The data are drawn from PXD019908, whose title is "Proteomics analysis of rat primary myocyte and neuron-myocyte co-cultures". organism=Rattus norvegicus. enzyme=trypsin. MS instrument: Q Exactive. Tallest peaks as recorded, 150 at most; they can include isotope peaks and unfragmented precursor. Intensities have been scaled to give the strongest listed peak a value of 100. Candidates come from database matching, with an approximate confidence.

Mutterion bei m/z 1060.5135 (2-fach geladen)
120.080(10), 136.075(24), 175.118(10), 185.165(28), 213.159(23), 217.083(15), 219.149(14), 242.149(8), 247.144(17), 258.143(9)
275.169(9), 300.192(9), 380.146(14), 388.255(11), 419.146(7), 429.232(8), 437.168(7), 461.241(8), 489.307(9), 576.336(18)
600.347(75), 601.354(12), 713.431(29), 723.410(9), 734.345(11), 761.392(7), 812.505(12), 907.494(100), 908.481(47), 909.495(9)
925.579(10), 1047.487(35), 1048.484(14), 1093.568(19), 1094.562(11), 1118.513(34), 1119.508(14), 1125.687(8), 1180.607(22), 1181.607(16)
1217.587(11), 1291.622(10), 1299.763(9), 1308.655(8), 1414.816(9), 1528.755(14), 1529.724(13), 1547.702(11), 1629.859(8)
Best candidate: LVSEYGYQSWPSFSTLQK, probability 0.99
Modified residues: none; Error: -6.5 ppm; Intensity explained: 49%; Backbone bonds with an ion: 13 of 17; Protein's organism: Rattus norvegicus
Ion assignments: 907.494 = y8; 185.165 = a2; 136.075 = immonium Y; 213.159 = b2; 1180.607 = y10; 1093.568 = y9; 576.336 = y5; 1181.607 = y10 13C; 217.083 = int(SE); 380.146 = int(SEY); 1528.755 = y13; 1094.562 = y9 13C; 388.255 = y3; 1291.622 = y11-NH3; 120.080 = immonium F; 258.143 = y2-NH3; 723.410 = y6; 275.169 = y2; 489.307 = y4; 300.192 = b3; 429.232 = b4; 242.149 = int(LQ); 1308.655 = y11; 437.168 = int(SEYG)
Likely co-fragmented peptide: YSIQNTDSSSLLVIPQVTR/2 at m/z 1061.06, with 175.118 = y1; 600.347 = y5; 713.431 = y6; 812.505 = y7; 925.579 = y8; 1299.763 = y12